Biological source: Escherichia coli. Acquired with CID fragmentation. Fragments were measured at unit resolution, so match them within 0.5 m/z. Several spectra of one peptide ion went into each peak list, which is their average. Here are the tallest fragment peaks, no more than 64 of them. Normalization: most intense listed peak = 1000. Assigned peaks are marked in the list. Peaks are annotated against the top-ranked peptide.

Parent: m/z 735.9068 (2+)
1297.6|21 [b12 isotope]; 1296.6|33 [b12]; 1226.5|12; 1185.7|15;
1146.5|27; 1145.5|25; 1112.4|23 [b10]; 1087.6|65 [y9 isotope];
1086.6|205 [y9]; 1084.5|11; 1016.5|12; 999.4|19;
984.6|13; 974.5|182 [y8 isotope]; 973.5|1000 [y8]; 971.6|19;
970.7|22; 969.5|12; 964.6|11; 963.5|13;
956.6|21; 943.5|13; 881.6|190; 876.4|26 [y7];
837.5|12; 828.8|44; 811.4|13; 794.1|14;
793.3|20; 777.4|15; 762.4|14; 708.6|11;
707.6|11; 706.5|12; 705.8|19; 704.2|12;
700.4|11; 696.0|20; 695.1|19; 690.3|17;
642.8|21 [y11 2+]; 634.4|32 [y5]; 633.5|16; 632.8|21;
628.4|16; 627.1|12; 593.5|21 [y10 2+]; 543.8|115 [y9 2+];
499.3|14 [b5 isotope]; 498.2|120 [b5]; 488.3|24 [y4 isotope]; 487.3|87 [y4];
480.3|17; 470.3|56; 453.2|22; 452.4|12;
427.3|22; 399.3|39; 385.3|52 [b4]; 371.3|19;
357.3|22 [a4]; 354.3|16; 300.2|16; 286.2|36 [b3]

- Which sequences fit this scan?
  ADVVLPNQFQALR - 99%